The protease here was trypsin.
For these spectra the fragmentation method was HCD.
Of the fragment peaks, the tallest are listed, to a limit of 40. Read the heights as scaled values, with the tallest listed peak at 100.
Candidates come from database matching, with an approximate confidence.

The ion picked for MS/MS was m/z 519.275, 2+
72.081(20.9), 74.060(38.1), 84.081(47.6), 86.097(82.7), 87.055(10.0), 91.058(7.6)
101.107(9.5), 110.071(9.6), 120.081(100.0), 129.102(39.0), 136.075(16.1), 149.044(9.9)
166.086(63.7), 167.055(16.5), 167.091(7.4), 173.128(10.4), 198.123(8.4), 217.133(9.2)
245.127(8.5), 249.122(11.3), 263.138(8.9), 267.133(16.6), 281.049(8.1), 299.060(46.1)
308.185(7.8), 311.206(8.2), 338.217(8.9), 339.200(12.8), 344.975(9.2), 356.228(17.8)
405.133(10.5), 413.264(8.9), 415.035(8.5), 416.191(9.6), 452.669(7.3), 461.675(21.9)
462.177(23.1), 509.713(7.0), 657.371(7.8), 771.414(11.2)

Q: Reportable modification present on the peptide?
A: No reportable modification.

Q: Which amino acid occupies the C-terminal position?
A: Phenylalanine (F).

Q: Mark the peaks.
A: 74.060 imm(T), 84.081 imm(K-NH3), 86.097 imm(L/I), 87.055 imm(N), 101.107 a1, 120.081 imm(F), 166.086 y1, 167.091 y1 isotope, 217.133 int(PF-CO), 245.127 int(PF), 249.122 y2-H2O, 267.133 y2, 338.217 b3-H2O, 339.200 b3-NH3, 356.228 b3, 416.191 int(NPFG), 657.371 b6, 771.414 b7

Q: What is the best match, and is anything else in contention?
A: KLNPFGNTF, high, 99%